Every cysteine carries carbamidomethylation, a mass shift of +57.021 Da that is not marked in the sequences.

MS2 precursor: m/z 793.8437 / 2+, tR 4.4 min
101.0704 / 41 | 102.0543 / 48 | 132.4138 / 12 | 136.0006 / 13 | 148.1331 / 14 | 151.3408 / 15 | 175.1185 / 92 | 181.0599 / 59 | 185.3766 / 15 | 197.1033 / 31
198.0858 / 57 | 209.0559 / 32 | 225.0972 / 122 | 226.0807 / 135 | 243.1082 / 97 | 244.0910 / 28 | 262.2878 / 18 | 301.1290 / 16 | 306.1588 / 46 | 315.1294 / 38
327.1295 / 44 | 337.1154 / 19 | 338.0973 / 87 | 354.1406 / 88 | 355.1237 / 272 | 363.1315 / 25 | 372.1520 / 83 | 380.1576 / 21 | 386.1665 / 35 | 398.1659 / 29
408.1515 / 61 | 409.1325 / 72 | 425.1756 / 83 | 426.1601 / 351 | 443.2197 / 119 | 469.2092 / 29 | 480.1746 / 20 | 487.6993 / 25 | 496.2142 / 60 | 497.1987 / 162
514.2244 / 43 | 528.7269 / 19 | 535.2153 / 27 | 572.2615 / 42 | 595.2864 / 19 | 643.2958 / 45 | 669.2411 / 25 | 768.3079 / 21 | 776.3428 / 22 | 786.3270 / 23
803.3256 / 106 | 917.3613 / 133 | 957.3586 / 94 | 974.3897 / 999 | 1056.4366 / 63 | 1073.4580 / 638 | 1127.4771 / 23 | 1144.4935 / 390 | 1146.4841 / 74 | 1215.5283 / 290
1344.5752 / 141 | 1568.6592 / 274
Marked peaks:
mz,ion
175.1185,y1
306.1588,y2
443.2197,y3
572.2615,y4
643.2958,y5
803.3256,y6
917.3613,y7
974.3897,y8
487.6993,y8++
1073.4580,y9
1144.4935,y10
1215.5283,y11
1344.5752,y12
243.1082,b2
372.1520,b3
514.2244,b5
957.3586,y8-NH3
1056.4366,y9-NH3
1127.4771,y10-NH3
225.0972,b2-H2O
226.0807,b2-NH3
354.1406,b3-H2O
355.1237,b3-NH3
425.1756,b4-H2O
426.1601,b4-NH3
496.2142,b5-H2O
497.1987,b5-NH3
595.2864,b6-H2O
101.0704,a1
244.0910,int NE
315.1294,int NEA
386.1665,int NEAA
102.0543,imm. E
Best hit: QNEAAVGNCAEHMR (prob. 99%)
Precursor error: +0.2 ppm
Share of listed intensity explained: 81%
Bond coverage: 12 of 13
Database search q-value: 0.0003
Residues the ladder does not order: Q1-N2

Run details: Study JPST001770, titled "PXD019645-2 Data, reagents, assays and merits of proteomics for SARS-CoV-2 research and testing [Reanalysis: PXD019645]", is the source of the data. Proteolytic enzyme: trypsin. Run on Orbitrap Fusion Lumos.